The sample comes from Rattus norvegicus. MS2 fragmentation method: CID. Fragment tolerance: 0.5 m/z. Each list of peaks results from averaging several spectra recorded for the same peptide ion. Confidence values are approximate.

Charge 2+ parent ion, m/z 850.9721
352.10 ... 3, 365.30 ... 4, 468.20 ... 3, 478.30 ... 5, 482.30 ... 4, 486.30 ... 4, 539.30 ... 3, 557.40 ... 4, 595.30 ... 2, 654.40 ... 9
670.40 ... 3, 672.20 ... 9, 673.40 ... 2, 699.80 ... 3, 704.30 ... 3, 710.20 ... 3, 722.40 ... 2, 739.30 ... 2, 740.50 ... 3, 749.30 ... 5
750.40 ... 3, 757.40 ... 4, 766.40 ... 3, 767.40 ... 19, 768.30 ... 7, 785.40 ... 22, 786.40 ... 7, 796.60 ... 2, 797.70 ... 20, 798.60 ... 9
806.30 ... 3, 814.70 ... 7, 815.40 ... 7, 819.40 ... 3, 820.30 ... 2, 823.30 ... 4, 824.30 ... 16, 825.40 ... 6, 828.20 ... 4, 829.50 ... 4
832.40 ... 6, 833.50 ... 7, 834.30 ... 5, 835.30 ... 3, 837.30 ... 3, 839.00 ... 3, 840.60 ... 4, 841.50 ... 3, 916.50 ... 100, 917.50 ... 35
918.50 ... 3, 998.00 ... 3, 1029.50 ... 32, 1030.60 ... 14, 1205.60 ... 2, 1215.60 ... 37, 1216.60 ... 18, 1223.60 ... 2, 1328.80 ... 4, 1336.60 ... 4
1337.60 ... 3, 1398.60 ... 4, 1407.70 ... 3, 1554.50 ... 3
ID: LDGSIWLGPNAVLAFK (almost certain)
PTMs: none | Intensity explained: 68% | Cleavages seen: 7 of 15 | Residues the ladder does not order: L1-S4, G8-V12, F15-K16
Fragment ions: {"y3": 365.30, "b5-H2O": 468.20, "y4": 478.30, "b5": 486.30, "b6-H2O": 654.40, "b6": 672.20, "a7": 757.40, "b7-H2O": 767.40, "b7": 785.40, "b7 isotope": 786.40, "b8-H2O": 824.30, "b8-H2O isotope": 825.40, "y9": 916.50, "y9 isotope": 917.50, "y10": 1029.50, "y10 isotope": 1030.60, "b12-H2O": 1205.60, "y11": 1215.60, "y11 isotope": 1216.60, "b12": 1223.60, "y12": 1328.80, "b13": 1336.60, "b13 isotope": 1337.60, "b14": 1407.70}